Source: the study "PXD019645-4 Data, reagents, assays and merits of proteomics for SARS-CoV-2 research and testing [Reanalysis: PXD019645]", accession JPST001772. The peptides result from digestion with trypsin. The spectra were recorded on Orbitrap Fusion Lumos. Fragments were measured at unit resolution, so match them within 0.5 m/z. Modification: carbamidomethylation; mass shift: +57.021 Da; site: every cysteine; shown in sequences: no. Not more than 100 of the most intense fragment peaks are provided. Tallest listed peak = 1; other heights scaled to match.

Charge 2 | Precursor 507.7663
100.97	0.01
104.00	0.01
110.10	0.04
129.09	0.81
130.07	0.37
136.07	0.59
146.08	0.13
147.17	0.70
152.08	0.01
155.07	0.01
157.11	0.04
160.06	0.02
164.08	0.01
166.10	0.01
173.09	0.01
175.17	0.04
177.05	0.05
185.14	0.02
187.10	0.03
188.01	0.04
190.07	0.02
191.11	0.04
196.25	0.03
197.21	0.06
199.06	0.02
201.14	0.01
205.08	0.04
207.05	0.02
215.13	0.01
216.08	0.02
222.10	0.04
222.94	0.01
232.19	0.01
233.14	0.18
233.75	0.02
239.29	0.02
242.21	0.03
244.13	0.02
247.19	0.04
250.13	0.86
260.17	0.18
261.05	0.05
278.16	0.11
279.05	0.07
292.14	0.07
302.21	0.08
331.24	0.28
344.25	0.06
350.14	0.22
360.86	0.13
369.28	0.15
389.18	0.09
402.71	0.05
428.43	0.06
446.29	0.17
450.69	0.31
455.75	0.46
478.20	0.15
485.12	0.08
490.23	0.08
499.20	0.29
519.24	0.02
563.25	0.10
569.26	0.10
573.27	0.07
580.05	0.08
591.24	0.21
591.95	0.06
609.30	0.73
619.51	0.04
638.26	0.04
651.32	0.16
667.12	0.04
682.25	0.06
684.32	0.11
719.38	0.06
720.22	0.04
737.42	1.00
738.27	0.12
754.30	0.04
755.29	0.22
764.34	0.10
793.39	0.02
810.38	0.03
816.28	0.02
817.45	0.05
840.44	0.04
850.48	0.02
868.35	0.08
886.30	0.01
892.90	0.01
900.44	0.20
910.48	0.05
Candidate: NYKYDALK (firm)
Calculated mass: 1013.5182 Da; Bond coverage: 7 of 7; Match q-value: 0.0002
Fragment matches: 737.42 = y6, 250.13 = a2, 129.09 = y1-H2O, 609.30 = y5, 147.17 = y1, 136.07 = imm(Y), 450.69 = y7^2+, 331.24 = y3, 755.29 = b6, 591.24 = y5-H2O, 900.44 = y7, 260.17 = y2, 446.29 = y4, 369.28 = y6^2+ or b6-H2O^2+, 278.16 = b2, 684.32 = b5, 569.26 = b4, 389.18 = b3-NH3, 868.35 = b7, 719.38 = y6-H2O, 840.44 = a7, 242.21 = y2-H2O